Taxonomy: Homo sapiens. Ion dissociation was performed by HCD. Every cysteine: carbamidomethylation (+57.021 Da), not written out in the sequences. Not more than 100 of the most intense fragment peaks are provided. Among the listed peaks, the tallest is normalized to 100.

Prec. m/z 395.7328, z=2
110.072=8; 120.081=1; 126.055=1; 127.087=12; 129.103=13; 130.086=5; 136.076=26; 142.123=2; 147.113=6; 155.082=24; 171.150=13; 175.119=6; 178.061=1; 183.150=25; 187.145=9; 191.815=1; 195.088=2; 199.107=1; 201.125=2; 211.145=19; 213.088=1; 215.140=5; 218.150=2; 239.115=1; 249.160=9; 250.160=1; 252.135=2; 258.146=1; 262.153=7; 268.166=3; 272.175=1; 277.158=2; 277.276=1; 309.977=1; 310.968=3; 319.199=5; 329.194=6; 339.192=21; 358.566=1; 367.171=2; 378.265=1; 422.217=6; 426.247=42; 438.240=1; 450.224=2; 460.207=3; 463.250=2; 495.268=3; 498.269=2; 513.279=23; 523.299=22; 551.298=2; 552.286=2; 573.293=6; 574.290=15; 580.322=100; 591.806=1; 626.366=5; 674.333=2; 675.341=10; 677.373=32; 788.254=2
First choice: LPGPPGPR, 80%; else IPGPPGPR, 15%
The sequence fits with Ile and with Leu.
Neutral mass: 789.451 Da
Labelled peaks, assuming the first: 127.087 [internal PG-CO], 155.082 [internal PG], 175.119 [y1+], 183.150 [a2+], 211.145 [b2+], 252.135 [internal PGP], 262.153 [y5++], 268.166 [b3+], 272.175 [y2+], 329.194 [y3+], 339.192 [y7++], 426.247 [y4+], 523.299 [y5+], 580.322 [y6+], 677.373 [y7+]